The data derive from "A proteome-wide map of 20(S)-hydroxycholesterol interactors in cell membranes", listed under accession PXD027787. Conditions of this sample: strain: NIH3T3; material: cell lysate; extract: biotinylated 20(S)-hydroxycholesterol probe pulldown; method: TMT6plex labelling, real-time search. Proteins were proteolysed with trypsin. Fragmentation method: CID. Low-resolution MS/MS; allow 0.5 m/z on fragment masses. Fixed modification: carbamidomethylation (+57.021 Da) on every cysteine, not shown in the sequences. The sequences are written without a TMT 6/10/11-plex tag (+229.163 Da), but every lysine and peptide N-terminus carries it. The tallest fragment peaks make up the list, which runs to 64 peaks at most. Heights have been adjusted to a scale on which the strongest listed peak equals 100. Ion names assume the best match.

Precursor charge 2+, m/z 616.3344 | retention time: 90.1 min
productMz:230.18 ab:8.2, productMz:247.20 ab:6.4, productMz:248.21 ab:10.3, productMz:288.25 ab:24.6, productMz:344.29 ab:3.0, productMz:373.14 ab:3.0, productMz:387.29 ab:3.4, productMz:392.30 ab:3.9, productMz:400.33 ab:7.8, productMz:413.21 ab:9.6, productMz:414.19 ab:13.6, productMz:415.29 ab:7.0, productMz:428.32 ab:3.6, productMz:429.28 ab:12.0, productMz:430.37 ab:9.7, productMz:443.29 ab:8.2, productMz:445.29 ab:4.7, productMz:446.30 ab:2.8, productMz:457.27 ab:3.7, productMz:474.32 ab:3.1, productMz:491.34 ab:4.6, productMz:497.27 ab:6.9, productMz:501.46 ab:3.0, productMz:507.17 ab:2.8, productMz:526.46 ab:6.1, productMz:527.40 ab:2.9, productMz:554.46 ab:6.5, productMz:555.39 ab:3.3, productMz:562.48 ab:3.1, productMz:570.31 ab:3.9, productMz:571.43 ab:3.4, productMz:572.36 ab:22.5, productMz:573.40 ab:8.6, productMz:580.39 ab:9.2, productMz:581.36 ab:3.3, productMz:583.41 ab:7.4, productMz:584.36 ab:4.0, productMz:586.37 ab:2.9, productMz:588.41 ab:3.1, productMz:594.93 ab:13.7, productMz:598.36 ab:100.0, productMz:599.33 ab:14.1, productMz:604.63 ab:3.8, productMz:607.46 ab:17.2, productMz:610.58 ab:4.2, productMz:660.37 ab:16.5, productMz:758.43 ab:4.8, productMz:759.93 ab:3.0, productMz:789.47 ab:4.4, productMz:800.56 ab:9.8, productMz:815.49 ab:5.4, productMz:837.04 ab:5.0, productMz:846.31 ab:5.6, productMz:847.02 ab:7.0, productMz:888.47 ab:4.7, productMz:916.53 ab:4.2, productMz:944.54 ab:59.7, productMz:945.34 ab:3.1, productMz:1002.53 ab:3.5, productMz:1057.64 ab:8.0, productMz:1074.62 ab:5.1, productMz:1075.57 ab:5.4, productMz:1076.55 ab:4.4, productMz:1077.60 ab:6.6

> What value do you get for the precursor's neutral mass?
Taking the proton mass 1.00728 off the m/z and then multiplying by 2 gives 1230.654 Da.

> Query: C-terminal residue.
Arginine (R).

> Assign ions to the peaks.
m/z 288.25: y2 +IR
m/z 474.32: y4 +GE
m/z 660.37: y5 +W
m/z 789.47: y6 +E
m/z 888.47: y7 +V
m/z 344.29: b1 +N
m/z 443.29: b2 +V
m/z 572.36: b3 +E
m/z 758.43: b4 +W
m/z 815.49: b5 +G
m/z 944.54: b6 +E
m/z 1057.64: b7 +I
m/z 400.33: y3-NH3
m/z 457.27: y4-NH3
m/z 554.46: b3-H2O
m/z 916.53: a6
m/z 607.46: precursor-H2O^2
m/z 573.40: b3 13C
m/z 945.34: b6 13C

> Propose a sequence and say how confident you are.
NVEWGEIR
Probability correct: 0.99